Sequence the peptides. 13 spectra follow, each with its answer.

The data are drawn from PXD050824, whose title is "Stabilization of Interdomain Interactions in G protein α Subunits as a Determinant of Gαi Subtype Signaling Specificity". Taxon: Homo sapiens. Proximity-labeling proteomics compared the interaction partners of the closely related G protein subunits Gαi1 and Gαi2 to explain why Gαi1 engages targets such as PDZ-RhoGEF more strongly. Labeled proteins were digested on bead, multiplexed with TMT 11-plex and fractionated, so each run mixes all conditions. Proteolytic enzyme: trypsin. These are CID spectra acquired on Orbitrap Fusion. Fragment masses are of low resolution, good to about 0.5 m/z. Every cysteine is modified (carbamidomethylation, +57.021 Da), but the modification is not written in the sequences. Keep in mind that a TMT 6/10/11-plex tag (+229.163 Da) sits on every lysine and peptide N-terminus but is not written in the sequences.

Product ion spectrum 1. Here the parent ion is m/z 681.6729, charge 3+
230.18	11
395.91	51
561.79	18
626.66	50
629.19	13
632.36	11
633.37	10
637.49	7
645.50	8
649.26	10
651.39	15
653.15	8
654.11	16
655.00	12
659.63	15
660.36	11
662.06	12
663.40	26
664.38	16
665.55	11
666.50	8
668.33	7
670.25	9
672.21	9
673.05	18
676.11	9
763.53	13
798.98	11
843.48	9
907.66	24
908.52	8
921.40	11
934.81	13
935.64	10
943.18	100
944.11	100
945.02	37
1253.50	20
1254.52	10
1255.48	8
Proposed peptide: GCAGGCECGDKGK
Reliability: very strong
Bond coverage: 6 of 12
Precursor neutral mass: 2041.997 Da
Assigned peaks: y3++ (395.91), y6++ (561.79), y7++ (626.66), y10++ (763.53), y11++ (798.98), b5 (632.36), b7 (921.40), b10 (1253.50), precursor-H2O+++ (676.11), b10 iso1 (1254.52)

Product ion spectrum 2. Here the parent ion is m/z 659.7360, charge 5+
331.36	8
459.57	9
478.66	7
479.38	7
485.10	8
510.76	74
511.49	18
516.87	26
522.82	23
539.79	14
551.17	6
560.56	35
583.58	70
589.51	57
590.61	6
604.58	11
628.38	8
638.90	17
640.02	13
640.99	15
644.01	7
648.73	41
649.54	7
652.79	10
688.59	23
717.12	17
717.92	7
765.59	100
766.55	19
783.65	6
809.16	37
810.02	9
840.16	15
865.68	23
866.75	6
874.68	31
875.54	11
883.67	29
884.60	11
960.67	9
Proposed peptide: NM(ox)LHQSNAHSSILSPGPASDASADERK
Reliability: strong
Bond coverage: 7 of 26
Precursor neutral mass: 3293.644 Da
Assigned peaks: y3++ (331.36), y11++ (688.59), y12++ (717.12), y13++ (765.59), y13+++ (510.76), y14++ (809.16), y14+++ (539.79), y15++ (865.68), b6++ (478.66), b12++ (783.65), b13++ (840.16), b13+++ (560.56), b14++ (883.67), b14+++ (589.51), b16++ (960.67), b16+++ (640.99), b14-H2O++ (874.68), y9++ or b3 (604.58)

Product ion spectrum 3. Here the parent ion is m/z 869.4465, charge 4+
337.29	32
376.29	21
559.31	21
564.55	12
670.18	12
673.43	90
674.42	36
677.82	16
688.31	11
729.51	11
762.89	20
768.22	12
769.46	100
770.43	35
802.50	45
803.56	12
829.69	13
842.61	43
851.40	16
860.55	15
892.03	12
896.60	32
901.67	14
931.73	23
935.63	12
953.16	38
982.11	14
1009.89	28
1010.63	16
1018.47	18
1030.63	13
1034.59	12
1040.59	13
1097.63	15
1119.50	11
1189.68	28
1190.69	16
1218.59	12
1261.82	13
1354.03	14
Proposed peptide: SLEPLPSSGPDFGGLGEEAEFVEVEPEAK
Reliability: strong
Bond coverage: 13 of 28
Precursor neutral mass: 3473.757 Da
Assigned peaks: y1 (376.29), y4 (673.43), y4++ (337.29), y5 (802.50), y6 (901.67), y7 (1030.63), y14++ (896.60), y15++ (953.16), y17++ (1009.89), y20++ (1189.68), y21++ (1218.59), y22++ (1261.82), y24++ (1354.03), b3 (559.31), b5 (769.46), b8 (1040.59), b9 (1097.63), b15++ (842.61), b17++ or b7-H2O (935.63), y4 iso1 (674.42), b5 iso1 (770.43), y5 iso1 (803.56)

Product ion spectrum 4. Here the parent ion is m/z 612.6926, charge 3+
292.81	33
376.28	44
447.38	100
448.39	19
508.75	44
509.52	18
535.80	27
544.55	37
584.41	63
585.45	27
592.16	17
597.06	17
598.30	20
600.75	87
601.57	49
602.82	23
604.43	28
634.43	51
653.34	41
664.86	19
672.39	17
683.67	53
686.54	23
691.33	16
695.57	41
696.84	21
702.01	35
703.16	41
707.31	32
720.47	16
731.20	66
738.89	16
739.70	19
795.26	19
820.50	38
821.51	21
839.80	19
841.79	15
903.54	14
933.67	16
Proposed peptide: QYWLITAFHAK
Reliability: very strong
Bond coverage: 6 of 10
Precursor neutral mass: 1835.056 Da
Assigned peaks: y1 (376.28), y2 (447.38), y3 (584.41), y3++ (292.81), y6 (903.54), y7++ (508.75), b3 (707.31), b4 (820.50), b5 (933.67), b9++ (695.57), b10++ (731.20), b7-H2O++ (544.55), b9-H2O++ (686.54), y2 iso1 (448.39), y3 iso1 (585.45), b4 iso1 (821.51)

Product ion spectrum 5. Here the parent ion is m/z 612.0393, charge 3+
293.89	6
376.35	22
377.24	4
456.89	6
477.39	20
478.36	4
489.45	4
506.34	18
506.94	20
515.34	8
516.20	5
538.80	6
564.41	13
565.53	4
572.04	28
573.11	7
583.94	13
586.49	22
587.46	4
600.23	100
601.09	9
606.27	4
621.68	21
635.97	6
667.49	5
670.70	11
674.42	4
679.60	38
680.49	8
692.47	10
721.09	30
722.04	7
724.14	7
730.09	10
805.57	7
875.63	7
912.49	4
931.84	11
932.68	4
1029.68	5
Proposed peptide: SSVLQVSVLQSTK
Reliability: strong
Bond coverage: 5 of 12
Precursor neutral mass: 1833.096 Da
Assigned peaks: y1 (376.35), y2 (477.39), y3 (564.41), y4 (692.47), y5 (805.57), b8 (1029.68), b8++ (515.34), b9++ (572.04), b10++ (635.97), b11++ (679.60), b12++ (730.09), y4-H2O (674.42), b7-H2O++ (456.89), b8-H2O++ (506.34), b11-H2O++ (670.70), b12-H2O++ (721.09), y1 iso1 (377.24), y2 iso1 (478.36), y3 iso1 (565.53)

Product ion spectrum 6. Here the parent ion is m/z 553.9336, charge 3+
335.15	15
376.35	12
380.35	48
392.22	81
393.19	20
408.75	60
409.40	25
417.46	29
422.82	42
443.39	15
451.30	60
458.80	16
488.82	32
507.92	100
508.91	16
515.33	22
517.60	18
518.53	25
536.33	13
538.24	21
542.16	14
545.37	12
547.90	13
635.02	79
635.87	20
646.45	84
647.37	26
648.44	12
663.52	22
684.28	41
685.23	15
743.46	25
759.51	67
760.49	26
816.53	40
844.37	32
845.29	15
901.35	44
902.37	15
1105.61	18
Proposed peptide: TALMLGCEYGCR
Reliability: very strong
Bond coverage: 9 of 11
Precursor neutral mass: 1658.779 Da
Assigned peaks: y2 (335.15), y3 (392.22), y5 (684.28), y6 (844.37), y6++ (422.82), y7 (901.35), y7++ (451.30), y8++ (507.92), b3 (515.33), b4 (646.45), b5 (759.51), b6 (816.53), b6++ (408.75), b7++ (488.82), b8 (1105.61), b9++ (635.02), b10++ (663.52), b11++ (743.46), y4-NH3 (538.24), y3 iso1 (393.19), b4 iso1 (647.37), y5 iso1 (685.23), b5 iso1 (760.49), y6 iso1 (845.29), y7 iso1 (902.37)

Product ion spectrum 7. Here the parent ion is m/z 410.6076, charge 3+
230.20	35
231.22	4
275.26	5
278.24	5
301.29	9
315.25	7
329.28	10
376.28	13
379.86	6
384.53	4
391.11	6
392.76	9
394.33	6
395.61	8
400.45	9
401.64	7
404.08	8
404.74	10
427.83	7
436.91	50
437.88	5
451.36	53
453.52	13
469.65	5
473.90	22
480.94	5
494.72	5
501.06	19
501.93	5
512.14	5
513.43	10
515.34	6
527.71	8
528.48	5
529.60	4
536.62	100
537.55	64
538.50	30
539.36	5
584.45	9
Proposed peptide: VALANRK
Reliability: strong
Bond coverage: 5 of 6
Precursor neutral mass: 1228.801 Da
Assigned peaks: y1 (376.28), y6++ (451.36), b1 (329.28), b2 (400.45), b3 (513.43), b4 (584.45), b6++ (427.83), a1 (301.29), precursor-H2O+++ (404.74)

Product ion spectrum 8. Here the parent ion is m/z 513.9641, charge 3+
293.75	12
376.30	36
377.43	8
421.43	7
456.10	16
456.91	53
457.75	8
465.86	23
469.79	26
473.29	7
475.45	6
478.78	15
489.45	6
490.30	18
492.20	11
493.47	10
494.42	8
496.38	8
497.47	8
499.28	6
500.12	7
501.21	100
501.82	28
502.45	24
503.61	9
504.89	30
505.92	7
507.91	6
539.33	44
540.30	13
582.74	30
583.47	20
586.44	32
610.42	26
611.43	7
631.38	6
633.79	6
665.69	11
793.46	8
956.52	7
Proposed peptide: LAEASASAAYK
Reliability: strong
Bond coverage: 4 of 10
Precursor neutral mass: 1538.870 Da
Assigned peaks: y1 (376.30), y2 (539.33), y3 (610.42), y8++ (499.28), b8++ (465.86), b9++ (501.21), b10++ (582.74), y8-H2O++ (490.30), b7-H2O++ (421.43), b8-H2O++ (456.91), b9-H2O++ (492.20), a4 (586.44), y1 iso1 (377.43), y2 iso1 (540.30), y3 iso1 (611.43)

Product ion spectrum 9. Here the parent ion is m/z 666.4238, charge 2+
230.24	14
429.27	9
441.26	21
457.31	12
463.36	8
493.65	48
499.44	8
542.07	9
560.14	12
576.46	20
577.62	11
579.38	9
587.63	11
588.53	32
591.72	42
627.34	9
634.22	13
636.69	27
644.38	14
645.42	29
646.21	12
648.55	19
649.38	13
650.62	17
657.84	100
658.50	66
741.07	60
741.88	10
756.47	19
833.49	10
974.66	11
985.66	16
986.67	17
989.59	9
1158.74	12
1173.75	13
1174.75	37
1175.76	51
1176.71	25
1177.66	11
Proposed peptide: LRQELSK
Reliability: strong
Bond coverage: 5 of 6
Precursor neutral mass: 1330.833 Da
Assigned peaks: y2 (463.36), y3 (576.46), y5 (833.49), y6 (989.59), b2 (499.44), b3 (627.34), b4 (756.47), precursor-H2O++ (657.84)

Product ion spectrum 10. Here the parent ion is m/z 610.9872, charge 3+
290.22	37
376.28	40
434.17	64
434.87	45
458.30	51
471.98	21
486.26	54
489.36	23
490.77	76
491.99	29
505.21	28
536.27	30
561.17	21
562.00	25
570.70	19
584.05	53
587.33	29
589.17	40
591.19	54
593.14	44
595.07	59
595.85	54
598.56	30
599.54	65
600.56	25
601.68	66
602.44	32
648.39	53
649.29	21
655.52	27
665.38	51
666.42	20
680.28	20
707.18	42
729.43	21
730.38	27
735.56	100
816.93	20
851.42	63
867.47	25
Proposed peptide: IEEEHLWECK
Reliability: very strong
Bond coverage: 7 of 9
Precursor neutral mass: 1829.940 Da
Assigned peaks: y1 (376.28), y2 (536.27), y3 (665.38), y4 (851.42), y8++ (680.28), b4 (730.38), b5 (867.47), b5++ (434.17), b6++ (490.77), b7++ (584.05), b8++ (648.39), y3 iso1 (666.42)

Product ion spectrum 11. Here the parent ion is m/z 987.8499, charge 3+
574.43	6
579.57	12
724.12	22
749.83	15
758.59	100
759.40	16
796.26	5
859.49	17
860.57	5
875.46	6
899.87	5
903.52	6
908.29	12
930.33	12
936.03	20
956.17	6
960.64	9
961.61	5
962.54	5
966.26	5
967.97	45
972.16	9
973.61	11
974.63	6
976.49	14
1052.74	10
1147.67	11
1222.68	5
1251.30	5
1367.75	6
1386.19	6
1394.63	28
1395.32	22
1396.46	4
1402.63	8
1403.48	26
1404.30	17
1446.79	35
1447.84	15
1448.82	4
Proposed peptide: GSSGGSGAKPSDAASEAARPATSTLNR
Reliability: strong
Bond coverage: 7 of 26
Precursor neutral mass: 2960.528 Da
Assigned peaks: y8 (859.49), y11++ (579.57), y15++ (758.59), y18++ (908.29), y23++ (1222.68), y24++ (1251.30), b9 (1147.67), b9++ (574.43), b12 (1446.79), b12++ (724.12), b26++ (1394.63), y8 iso1 (860.57), b12 iso1 (1447.84)

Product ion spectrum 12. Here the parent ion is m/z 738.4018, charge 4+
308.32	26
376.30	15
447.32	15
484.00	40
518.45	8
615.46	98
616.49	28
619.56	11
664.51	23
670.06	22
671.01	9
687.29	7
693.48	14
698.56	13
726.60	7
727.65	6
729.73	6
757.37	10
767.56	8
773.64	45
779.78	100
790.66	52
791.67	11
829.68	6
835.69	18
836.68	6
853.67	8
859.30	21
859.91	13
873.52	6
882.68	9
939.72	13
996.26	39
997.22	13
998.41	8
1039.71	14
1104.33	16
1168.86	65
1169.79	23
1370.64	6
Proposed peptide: SPVPSLRPSSTGPSPSGGLSEEPAAK
Reliability: very strong
Bond coverage: 15 of 25
Precursor neutral mass: 2949.578 Da
Assigned peaks: y1 (376.30), y2 (447.32), y3 (518.45), y4 (615.46), y4++ (308.32), y6 (873.52), y13++ (729.73), b7++ (484.00), b10++ (619.56), b11++ (670.06), b12++ (698.56), b14++ (790.66), b16++ (882.68), b18++ (939.72), b19++ (996.26), b20++ (1039.71), b21++ (1104.33), b22++ (1168.86), y5-H2O (726.60), y4 iso1 (616.49)

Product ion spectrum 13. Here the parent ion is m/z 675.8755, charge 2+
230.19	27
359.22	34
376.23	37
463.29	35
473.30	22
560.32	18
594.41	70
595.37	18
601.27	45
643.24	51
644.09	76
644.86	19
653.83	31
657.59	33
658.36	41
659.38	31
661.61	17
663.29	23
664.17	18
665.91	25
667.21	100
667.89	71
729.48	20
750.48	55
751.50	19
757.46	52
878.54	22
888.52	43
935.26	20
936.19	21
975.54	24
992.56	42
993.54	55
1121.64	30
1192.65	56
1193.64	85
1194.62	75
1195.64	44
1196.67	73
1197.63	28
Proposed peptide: ENQGVMSK
Reliability: very strong
Bond coverage: 7 of 7
Precursor neutral mass: 1349.736 Da
Assigned peaks: y1 (376.23), y2 (463.29), y3 (594.41), y5 (750.48), y6 (878.54), y7 (992.56), b1 (359.22), b2 (473.30), b3 (601.27), b4 (658.36), b5 (757.46), b6 (888.52), a5 (729.48), b7 or y7-NH3 (975.54), precursor-H2O++ (667.21), y3 iso1 (595.37), y5 iso1 (751.50)